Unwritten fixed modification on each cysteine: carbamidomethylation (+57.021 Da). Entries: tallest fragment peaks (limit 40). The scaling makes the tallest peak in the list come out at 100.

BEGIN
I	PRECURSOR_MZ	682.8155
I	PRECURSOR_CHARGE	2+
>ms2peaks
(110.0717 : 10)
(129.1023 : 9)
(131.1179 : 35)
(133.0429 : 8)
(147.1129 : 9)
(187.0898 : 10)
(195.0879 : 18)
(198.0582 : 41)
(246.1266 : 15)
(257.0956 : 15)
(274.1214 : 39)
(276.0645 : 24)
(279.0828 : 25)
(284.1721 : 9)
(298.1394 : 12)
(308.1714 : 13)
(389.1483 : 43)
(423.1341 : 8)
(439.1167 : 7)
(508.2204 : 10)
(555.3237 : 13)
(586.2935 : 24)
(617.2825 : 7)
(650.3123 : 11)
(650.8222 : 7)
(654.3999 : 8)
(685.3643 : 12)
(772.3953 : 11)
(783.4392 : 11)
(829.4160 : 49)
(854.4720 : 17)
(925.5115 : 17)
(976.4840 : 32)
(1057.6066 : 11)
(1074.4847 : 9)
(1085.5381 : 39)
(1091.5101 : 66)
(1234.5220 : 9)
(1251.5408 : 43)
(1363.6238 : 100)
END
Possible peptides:
  LCDFGSVSTNHK - 0.99
Mods: only the fixed ones; Elemental formula: C57H89N17O20S; Calculated monoisotopic mass: 1363.6190 Da; Mass error: -1.9 ppm; Backbone bonds with an ion: 9 of 11; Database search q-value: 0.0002; Neutral mass: 1363.616 Da; Stretches of unproven order: S8-N10
Identified fragments: 110.0717 is immonium H, 129.1023 is y1-H2O, 133.0429 is immonium C(cam), 147.1129 is y1, 246.1266 is a2, 274.1214 is b2, 276.0645 is internal CD, 284.1721 is y2, 389.1483 is b3, 423.1341 is internal CDF, 586.2935 is y5, 685.3643 is y6, 772.3953 is y7, 829.4160 is y8, 976.4840 is y9, 1074.4847 is y10-NH3, 1091.5101 is y10, 1234.5220 is y11-NH3, 1251.5408 is y11

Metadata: The biological material was derived from Arabidopsis thaliana. Recorded for this sample: strain: Col-0; material: root; treatment: biotin 150 µM, 1 h; extract: streptavidin pull-down of biotinylated proteins. Proteins were cut into peptides with trypsin. Run on Q Exactive HF. Peaks come from MaxQuant's processed lists, in which most multiply charged fragments are given as 1+.